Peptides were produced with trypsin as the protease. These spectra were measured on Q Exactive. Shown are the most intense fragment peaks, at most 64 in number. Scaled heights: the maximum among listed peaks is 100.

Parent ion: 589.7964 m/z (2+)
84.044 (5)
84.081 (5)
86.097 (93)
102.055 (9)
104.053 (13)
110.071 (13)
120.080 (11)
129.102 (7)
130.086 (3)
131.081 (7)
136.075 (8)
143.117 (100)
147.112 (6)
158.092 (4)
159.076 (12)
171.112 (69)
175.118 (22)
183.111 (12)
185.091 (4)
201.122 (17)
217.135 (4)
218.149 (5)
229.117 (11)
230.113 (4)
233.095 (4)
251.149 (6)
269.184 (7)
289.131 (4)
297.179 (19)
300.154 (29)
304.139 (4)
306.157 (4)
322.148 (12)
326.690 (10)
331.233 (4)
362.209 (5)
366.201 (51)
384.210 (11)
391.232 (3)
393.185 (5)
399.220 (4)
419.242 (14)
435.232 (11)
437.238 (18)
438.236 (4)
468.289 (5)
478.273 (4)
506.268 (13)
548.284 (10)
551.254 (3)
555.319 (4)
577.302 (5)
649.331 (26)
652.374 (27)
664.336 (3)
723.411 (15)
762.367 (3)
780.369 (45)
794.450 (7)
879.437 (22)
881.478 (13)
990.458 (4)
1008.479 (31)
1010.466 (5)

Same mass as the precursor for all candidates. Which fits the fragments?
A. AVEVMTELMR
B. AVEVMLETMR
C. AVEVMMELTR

Option A. For the b and y ions, the match counts are 11 for A, 9 for B and 8 for C.

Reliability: 99%
Ions assigned: 84.044 = imm. E-H2O | 86.097 = imm. L/I | 102.055 = imm. E | 104.053 = imm. M | 143.117 = a2 | 158.092 = y1-NH3 | 171.112 = b2 | 175.118 = y1 | 201.122 = internal-VE-CO | 229.117 = internal-VE | 233.095 = internal-MT | 289.131 = y2-NH3 | 300.154 = b3 | 306.157 = y2 | 399.220 = b4 | 419.242 = y3 | 548.284 = y4 | 649.331 = y5 | 780.369 = y6 | 879.437 = y7 | 1008.479 = y8